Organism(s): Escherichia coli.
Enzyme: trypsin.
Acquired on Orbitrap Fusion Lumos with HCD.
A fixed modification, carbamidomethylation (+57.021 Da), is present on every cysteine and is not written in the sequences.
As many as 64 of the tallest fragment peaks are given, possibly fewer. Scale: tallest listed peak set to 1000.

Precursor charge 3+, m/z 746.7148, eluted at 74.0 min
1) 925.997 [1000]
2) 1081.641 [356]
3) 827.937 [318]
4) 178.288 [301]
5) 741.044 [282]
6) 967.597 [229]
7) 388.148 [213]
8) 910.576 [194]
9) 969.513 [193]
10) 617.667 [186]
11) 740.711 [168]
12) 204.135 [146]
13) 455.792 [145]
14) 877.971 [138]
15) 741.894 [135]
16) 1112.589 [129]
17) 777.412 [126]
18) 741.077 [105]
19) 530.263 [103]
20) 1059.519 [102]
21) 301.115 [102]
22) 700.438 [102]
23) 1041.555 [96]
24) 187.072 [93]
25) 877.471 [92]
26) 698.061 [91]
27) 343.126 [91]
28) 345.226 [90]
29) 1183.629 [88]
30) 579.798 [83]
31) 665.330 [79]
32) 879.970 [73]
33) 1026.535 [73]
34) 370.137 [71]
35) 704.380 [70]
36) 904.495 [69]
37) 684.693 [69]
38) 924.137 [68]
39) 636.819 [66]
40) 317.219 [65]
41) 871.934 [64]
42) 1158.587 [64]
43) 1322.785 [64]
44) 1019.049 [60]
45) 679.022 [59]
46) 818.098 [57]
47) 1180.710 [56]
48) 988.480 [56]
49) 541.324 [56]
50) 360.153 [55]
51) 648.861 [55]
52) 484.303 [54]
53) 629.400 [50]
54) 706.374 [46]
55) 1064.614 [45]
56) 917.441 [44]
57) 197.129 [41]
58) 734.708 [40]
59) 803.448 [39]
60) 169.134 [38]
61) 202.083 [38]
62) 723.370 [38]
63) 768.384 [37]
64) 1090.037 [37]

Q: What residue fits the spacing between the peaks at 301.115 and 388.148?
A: For a gap of 87.033, the match is serine (S), with residue mass 87.032.

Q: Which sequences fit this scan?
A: ADNSPVTAADIAAHTVIMDGLR (prob. 99%)

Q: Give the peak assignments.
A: 925.997 y18^2+, 827.937 y16^2+, 741.044 parent-NH3^3+, 388.148 b4, 969.513 y19^2+, 740.711 parent-H2O^3+, 877.971 y17^2+ M+1, 741.894 y14^2+, 1112.589 y10, 777.412 y15^2+, 301.115 b3, 1041.555 y9, 187.072 b2, 877.471 y17^2+, 345.226 y3, 1183.629 y11, 1026.535 y20^2+, 370.137 b4-H2O, 704.380 y6, 904.495 y8, 684.693 y20^3+, 360.153 a4, 648.861 y12^2+, 706.374 y13^2+, 197.129 int(PV), 803.448 y7, 169.134 int(PV-CO), 202.083 int(NS)